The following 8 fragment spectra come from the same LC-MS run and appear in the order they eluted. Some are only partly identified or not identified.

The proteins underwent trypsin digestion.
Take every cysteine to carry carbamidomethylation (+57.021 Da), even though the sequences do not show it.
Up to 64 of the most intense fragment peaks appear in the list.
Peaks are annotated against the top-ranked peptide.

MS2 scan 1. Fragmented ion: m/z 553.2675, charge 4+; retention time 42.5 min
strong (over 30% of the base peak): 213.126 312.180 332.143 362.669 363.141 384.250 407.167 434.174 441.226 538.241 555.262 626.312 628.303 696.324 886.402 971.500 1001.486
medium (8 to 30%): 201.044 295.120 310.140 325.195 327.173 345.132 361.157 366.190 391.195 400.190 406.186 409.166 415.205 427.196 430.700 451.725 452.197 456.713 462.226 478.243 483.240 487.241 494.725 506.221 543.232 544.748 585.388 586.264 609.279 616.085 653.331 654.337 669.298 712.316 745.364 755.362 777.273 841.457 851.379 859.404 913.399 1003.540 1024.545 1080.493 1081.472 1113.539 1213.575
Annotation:
312.180 → y2 +HR
441.226 → y3 +E
555.262 → y4 +N
626.312 → y5 +A
586.264 → b5
400.190 → b7++ +GR
538.241 → y4-NH3
609.279 → y5-NH3
391.195 → b7-H2O++
506.221 → b9-NH3++
Peptide: DLYGHGRDNSAGLDLANEHR
Confidence: very likely

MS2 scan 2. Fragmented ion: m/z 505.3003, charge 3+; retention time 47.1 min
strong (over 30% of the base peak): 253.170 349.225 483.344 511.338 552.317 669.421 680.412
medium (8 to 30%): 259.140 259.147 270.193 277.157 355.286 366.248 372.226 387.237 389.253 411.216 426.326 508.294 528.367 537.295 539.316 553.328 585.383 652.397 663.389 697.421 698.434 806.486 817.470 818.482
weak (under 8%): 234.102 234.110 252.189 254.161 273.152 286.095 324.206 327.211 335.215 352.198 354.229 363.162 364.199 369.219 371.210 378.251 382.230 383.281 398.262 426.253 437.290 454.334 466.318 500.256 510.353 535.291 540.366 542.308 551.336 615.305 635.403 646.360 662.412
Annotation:
389.253 → y3 +LTR
552.317 → y4 +Y
680.412 → y5 +K
817.470 → y6 +H
270.193 → b2 +LR
383.281 → b3 +L
511.338 → b5 +AG
697.421 → b6 +W
259.140 → y2-NH3
372.226 → y3-NH3
535.291 → y4-NH3
662.412 → y5-H2O
663.389 → y5-NH3
253.170 → b2-NH3
366.248 → b3-NH3
437.290 → b4-NH3
355.286 → a3
483.344 → a5
669.421 → a6
542.308 → internal-HKYL
615.305 → internal-WHKY
Peptide: LRLAGWHKYLTR
Confidence: near certain

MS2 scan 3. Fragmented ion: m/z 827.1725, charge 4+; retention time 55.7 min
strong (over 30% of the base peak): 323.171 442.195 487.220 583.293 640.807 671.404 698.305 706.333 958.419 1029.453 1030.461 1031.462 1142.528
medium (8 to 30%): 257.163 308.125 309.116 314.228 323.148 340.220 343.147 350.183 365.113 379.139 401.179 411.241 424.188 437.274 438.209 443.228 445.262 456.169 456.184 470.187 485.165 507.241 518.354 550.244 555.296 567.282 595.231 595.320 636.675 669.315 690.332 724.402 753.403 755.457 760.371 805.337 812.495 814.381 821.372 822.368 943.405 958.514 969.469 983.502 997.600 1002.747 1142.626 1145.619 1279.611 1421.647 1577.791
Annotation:
445.262 → y4
706.333 → y6 +CT
821.372 → y7 +D
958.419 → y8 +H
1029.453 → y9 +A
1142.528 → y10 +I
1279.611 → y11 +H
1577.791 → y14 +INA
443.228 → b5
1142.626 → b13
753.403 → b9-H2O
323.148 → internal-NAH
1030.461 → y9 13C
Peptide: GTVQGGGLTKVGSDNLLMINAHIAHDCTVGNR
Confidence: very likely

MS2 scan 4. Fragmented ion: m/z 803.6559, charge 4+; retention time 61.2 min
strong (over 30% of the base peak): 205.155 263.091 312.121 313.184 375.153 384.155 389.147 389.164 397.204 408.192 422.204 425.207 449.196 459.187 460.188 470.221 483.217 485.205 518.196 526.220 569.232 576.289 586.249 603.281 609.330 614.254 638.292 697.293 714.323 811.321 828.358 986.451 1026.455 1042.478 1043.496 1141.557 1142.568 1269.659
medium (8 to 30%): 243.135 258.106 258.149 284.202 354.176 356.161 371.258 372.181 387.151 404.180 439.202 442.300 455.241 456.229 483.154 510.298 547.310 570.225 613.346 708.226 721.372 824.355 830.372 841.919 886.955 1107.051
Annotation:
449.196 → y3 +NCR
586.249 → y4 +H
714.323 → y6 +GA
828.358 → y7 +N
1042.478 → y9 +TI
1141.557 → y10 +V
1269.659 → y11 +K
389.147 → b3 +MQE
518.196 → b4 +E
830.372 → b7 +IAQ
569.232 → y4-NH3
697.293 → y6-NH3
811.321 → y7-NH3
614.254 → b5-NH3
258.149 → internal-VTG
372.181 → internal-EEI
375.153 → internal-TGES
387.151 → internal-QEE
Peptide: MQEEIAQLEVTGESGAGLVKVTINGAHNCR
Confidence: very likely

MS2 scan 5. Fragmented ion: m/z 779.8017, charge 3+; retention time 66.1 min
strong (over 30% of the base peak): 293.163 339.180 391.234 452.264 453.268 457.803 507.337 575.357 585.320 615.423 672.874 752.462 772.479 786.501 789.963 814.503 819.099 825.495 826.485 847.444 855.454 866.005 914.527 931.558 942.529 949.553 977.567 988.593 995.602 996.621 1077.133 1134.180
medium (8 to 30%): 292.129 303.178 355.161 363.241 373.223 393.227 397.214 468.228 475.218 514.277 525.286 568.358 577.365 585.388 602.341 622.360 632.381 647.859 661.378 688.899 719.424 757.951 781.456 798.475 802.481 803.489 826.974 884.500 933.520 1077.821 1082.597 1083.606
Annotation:
615.423 → y5
949.553 → y8 +YGN
789.963 → y13++
931.558 → y16++ +VLA
995.602 → y17++ +K
1077.133 → y18++ +Y
575.357 → b5
781.456 → y13-NH3++
391.234 → internal-YKV
Peptide: ALYKVLAQRVFVYGNRTIIL
Confidence: very likely

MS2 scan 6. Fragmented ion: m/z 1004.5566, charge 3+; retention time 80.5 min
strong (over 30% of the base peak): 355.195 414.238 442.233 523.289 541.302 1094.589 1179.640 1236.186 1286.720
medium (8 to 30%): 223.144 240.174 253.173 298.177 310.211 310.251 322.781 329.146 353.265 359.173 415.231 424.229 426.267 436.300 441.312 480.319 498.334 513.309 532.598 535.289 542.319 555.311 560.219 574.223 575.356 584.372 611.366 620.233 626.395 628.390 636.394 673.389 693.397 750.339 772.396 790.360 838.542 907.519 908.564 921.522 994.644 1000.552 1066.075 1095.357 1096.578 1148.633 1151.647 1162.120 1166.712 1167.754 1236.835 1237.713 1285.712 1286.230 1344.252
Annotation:
628.390 → y5
907.519 → y16++
1000.552 → y18++ +GE
1066.075 → y19++ +M
1094.589 → y20++ +G
1179.640 → y22++ +GL
1236.186 → y23++ +I
1285.712 → y24++ +V
329.146 → b4
442.233 → b5 +L
541.302 → b6 +V
611.366 → y5-NH3
908.564 → y8-NH3
575.356 → y10-NH3++
424.229 → b5-H2O
523.289 → b6-H2O
693.397 → b8-H2O
414.238 → a5
513.309 → a6
298.177 → internal-SPL
310.211 → internal-PLV
480.319 → internal-PLVIG
Peptide: SGSPLVIGLGMGENFIASDQLALLPVTRR
Confidence: very likely

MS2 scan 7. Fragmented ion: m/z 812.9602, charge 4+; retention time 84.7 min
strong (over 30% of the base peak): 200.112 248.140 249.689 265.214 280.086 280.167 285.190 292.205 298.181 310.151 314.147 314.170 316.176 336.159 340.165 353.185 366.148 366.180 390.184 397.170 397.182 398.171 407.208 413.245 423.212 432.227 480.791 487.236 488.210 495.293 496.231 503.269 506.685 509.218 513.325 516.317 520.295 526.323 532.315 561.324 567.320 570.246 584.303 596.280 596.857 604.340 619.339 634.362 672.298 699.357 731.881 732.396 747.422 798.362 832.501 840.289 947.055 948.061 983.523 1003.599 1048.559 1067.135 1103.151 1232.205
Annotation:
407.208 → y3 +MTR
520.295 → y4 +I
747.422 → y6 +NL
634.362 → y10++
832.501 → y14++
1067.135 → y19++
732.396 → b7
390.184 → y3-NH3
503.269 → y4-NH3
298.181 → b3-H2O
Peptide: TTLLMATGQQAGALVEALLVLRNHNLIMTR
Confidence: toss-up

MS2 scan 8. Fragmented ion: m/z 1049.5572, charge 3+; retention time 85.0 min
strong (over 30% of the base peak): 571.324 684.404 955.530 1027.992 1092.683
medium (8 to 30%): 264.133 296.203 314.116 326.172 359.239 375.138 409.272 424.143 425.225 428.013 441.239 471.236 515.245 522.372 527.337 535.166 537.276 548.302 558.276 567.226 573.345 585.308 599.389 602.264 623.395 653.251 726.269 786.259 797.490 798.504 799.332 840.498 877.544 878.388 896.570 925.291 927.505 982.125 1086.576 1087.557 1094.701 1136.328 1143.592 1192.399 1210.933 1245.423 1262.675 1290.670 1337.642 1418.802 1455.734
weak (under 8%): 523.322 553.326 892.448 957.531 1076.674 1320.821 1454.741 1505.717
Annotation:
359.239 → y3 +LAR
571.324 → y5 +PD
684.404 → y6 +L
797.490 → y7 +L
896.570 → y8 +V
1092.683 → y10 +PV
527.337 → b5
840.498 → b8 +ALE
955.530 → b9 +D
1086.576 → b10 +M
1143.592 → b11 +G
1290.670 → b12 +F
1027.992 → b18++
1087.557 → y19-H2O++
326.172 → internal-LPD
375.138 → internal-CVD
522.372 → internal-PVVLL
Peptide: SVALRALEDMGFYCVDNLPVVLLPDLAR
Confidence: very likely